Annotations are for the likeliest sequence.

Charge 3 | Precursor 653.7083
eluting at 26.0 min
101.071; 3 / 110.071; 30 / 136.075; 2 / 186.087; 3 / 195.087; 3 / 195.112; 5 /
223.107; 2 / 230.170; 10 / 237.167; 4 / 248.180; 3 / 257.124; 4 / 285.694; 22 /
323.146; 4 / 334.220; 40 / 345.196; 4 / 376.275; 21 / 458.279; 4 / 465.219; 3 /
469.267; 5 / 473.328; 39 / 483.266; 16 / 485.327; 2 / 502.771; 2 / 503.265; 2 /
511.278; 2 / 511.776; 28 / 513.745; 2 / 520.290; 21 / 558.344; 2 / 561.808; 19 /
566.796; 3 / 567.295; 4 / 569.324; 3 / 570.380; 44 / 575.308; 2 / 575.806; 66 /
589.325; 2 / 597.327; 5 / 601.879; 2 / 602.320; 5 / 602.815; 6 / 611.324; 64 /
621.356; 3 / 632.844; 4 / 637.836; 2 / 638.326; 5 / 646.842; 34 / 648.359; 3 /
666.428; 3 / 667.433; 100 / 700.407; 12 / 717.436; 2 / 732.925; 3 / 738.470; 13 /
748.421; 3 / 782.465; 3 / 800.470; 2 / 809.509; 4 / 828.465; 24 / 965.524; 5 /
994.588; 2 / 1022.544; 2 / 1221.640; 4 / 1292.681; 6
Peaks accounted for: 376.275 y1 +K[TMT6plex]; 473.328 y2 +P; 237.167 y2(2+); 570.380 y3 +P; 285.694 y3(2+); 667.433 y4 +P; 334.220 y4(2+); 738.470 y5 +A; 809.509 y6 +A; 994.588 y8 +GQ; 345.196 b1 +[TMT6plex]-D; 458.279 b2 +L; 700.407 b4 +LE; 828.465 b5 +Q; 965.524 b6 +H; 483.266 b6(2+); 1022.544 b7 +G; 511.776 b7(2+); 575.806 b8(2+) +Q; 1221.640 b9 +A; 611.324 b9(2+); 1292.681 b10 +A; 646.842 b10(2+); 502.771 b7-H2O(2+); 503.265 b7-NH3(2+); 566.796 b8-H2O(2+); 567.295 b8-NH3(2+); 602.320 b9-H2O(2+); 602.815 b9-NH3(2+); 637.836 b10-H2O(2+); 638.326 b10-NH3(2+); 800.470 a5; 186.087 internal GQ; 195.087 internal HG; 195.112 internal PP; 257.124 internal GQA; 323.146 internal QHG; 101.071 immonium Q; 110.071 immonium H; 230.170 cleaved tag
Top hit: [TMT6plex]-DLLEQHGQAAPPPK[TMT6plex]
Confidence: confident
Mods: a TMT 6/10/11-plex tag on the N-terminus and a TMT 6/10/11-plex tag on K14; Monoisotopic mass: 1958.0991 Da; Bond coverage: 12 of 13; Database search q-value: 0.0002; Source protein: DNA mismatch repair protein MutS (mutS, A0ABX6NBZ0); Position in protein: 384-397; Protein's organism: Oceanidesulfovibrio marinus; Measured neutral mass: 1958.103 Da

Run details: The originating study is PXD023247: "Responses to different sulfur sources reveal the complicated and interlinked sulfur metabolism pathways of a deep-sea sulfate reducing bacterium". The material is from Oceanidesulfovibrio marinus. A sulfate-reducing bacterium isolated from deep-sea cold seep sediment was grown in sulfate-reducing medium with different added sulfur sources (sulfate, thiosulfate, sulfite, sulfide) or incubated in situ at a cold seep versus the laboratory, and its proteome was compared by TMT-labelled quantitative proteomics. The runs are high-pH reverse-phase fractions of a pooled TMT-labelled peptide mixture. Conditions of this sample: run type: fraction series; strain: CS1; material: cells. enzyme=trypsin. Instrument: Q Exactive Plus (fragmentation by HCD).